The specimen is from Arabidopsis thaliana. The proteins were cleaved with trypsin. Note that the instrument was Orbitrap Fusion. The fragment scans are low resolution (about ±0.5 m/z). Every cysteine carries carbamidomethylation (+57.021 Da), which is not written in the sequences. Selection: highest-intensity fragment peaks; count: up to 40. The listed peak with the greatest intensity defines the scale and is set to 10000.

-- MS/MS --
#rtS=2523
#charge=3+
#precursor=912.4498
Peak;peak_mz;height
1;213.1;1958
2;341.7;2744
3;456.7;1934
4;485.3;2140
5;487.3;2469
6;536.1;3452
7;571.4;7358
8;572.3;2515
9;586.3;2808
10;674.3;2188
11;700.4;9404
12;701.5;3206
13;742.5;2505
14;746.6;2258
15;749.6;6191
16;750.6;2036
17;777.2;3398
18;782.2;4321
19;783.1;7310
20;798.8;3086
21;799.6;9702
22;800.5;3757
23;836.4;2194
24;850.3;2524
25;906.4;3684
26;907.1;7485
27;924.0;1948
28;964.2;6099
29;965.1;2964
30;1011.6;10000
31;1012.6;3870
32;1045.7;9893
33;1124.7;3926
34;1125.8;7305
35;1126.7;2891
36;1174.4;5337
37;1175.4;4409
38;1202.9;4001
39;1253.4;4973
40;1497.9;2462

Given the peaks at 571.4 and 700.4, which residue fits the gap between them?
Between the peaks lies a gap of 129.0, matching glutamate (E), for which the residue mass is 129.0.

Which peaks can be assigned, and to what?
571.4 -> y5 | 700.4 -> y6 +E | 799.6 -> y7 +V | 456.7 -> y8^2 +L | 1011.6 -> y9 +V | 1124.7 -> y10 +L | 1497.9 -> y14 | 749.6 -> y14^2 | 798.8 -> y15^2 +V | 964.2 -> y18^2 +DSQ | 1045.7 -> y19^2 +Y | 1125.8 -> y20^2 +C | 1174.4 -> y21^2 +P | 783.1 -> y21^3 | 1202.9 -> y22^2 +G | 1253.4 -> y23^2 +T | 742.5 -> b14^2 | 213.1 -> b2-18 | 572.3 -> y5 iso1 | 701.5 -> y6 iso1 | 800.5 -> y7 iso1 | 1012.6 -> y9 iso1

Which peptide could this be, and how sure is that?
ETTGPCYDSQVGSTQLVLVEGPNKR (0.99)

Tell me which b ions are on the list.
b14.